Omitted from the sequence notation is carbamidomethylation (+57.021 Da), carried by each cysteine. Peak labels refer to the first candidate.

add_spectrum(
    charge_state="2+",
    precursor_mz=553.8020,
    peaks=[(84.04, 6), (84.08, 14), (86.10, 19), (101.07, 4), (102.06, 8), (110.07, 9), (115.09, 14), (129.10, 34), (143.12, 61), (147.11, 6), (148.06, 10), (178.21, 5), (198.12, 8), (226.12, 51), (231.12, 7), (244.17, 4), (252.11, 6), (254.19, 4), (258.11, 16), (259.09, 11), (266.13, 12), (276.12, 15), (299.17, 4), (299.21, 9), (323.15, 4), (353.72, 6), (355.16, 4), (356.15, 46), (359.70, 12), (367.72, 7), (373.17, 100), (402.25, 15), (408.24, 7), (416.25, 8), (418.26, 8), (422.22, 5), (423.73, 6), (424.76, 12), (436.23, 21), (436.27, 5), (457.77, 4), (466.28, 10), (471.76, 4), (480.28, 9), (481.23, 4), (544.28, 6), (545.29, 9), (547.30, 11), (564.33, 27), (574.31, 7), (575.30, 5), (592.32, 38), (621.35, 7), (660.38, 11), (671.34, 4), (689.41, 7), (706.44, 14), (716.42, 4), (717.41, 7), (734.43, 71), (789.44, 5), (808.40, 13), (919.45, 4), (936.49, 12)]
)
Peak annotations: none made
Likeliest peptide: no confident match
Measured neutral mass: 1105.589 Da

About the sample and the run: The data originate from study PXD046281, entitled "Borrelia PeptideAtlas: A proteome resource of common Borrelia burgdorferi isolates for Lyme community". Species: Borreliella burgdorferi. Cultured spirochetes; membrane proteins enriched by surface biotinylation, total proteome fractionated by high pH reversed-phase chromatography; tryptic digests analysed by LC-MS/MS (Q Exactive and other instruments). Sample details: run type: fraction series; strain: B31-5A4; extract: total proteome, high pH reversed-phase fractionation; fraction: fraction 10.